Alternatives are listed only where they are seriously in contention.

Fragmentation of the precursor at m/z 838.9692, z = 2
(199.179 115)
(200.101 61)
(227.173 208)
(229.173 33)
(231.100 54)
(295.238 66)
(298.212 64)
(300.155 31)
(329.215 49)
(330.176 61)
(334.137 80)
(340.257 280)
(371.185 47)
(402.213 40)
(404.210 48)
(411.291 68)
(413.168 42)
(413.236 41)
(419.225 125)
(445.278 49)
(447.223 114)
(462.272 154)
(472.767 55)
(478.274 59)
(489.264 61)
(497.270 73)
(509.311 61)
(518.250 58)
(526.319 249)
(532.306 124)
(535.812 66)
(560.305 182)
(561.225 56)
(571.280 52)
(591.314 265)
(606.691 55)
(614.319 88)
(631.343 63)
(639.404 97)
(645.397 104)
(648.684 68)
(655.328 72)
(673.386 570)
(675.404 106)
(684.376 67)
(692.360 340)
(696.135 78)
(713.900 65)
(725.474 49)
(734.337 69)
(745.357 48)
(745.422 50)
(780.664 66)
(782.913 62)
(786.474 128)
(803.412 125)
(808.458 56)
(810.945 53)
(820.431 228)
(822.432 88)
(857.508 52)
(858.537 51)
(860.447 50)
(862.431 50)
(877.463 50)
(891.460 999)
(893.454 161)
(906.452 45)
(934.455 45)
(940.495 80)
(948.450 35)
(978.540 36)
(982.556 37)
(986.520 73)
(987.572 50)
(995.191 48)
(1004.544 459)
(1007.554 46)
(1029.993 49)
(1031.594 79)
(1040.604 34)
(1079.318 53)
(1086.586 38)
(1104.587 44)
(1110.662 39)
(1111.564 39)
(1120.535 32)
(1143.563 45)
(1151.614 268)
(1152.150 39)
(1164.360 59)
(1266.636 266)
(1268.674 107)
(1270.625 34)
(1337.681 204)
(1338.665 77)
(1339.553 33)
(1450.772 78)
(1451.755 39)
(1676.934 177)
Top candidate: ILLAN(deam)FLAQTEALMK (0.99)
Elemental formula: C77H129N17O22S; Calculated mass: 1675.9219 Da; Precursor error: +1.2 ppm; Share of listed intensity explained: 56%; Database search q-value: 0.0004; Observed mass: 1675.924 Da
Matched peaks:
199.179 → a2+
200.101 → internal-AQ
227.173 → b2+
298.212 → internal-LLA
300.155 → internal-LAN(deam)
334.137 → internal-AN(deam)F
340.257 → b3+
411.291 → b4+
413.236 → internal-LLAN(deam)
447.223 → internal-LAN(deam)F
462.272 → y4+
526.319 → b5+
591.314 → y5+
645.397 → a6+
673.386 → b6+
692.360 → y6+
786.474 → b7+
803.412 → y7-NH3+
820.431 → y7+
857.508 → b8+
891.460 → y8+
986.520 → y9-H2O+
1004.544 → y9+
1151.614 → y10+
1266.636 → y11+
1268.674 → b12-H2O+
1337.681 → y12+
1450.772 → y13+

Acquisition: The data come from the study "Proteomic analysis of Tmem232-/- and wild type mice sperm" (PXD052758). The analysed material came from Mus musculus. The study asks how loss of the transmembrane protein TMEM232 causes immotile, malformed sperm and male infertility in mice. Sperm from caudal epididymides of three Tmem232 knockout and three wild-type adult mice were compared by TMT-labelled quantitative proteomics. Sample details: material: sperm from caudal epididymis; time: 8 weeks old; multiplexed genotypes: Tmem232 knockout and wild type. Proteins were subjected to digestion with trypsin. Measurements were performed with timsTOF Pro as the instrument. Multiply charged fragments may be listed at their singly charged m/z, since the data were charge-deconvoluted.